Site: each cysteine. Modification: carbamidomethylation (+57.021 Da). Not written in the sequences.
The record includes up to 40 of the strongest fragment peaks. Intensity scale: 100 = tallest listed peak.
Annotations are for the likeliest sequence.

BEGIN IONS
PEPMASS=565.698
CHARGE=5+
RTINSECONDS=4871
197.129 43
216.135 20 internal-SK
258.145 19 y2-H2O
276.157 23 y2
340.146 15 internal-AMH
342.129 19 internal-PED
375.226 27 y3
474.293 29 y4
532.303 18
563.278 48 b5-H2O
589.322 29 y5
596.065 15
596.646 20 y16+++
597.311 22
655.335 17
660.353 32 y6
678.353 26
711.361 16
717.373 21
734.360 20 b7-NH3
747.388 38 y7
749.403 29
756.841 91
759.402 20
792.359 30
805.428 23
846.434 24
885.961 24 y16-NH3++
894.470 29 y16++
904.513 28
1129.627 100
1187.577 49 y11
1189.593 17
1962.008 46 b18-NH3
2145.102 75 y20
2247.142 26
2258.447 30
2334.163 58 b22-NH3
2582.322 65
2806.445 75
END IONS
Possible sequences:
  QLAMHVAASKPEFVKPEDVSADVVEK | 90%
Monoisotopic mass: 2823.4477 Da
Bonds covered: 9 of 25
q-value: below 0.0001
Precursor neutral mass: 2823.454 Da
Order not shown by the fragments: Q1-V6, A7-K10, P11-K15, P16-V19, E25-K26

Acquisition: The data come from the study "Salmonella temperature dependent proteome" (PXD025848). Species: Salmonella enterica subsp. enterica serovar Typhimurium str. 14028S. The study examines how Salmonella Typhimurium adapts its proteome to growth outside the host, combining nutrient-rich (LB) or minimal (PCN) medium with growth temperatures from 8 °C to 37 °C. Whole-cell lysates of wild-type cultures at late-log phase were analysed by label-free quantification, with three biological replicates per condition. Each lower temperature was compared with 37 °C in the same medium. Conditions of this sample: strain: 14028s (NCTC 12023); genotype: wild type; material: whole cell lysate; treatment: growth temperature 20 °C; medium: LB medium. The sample was digested using trypsin. Acquired on Q Exactive.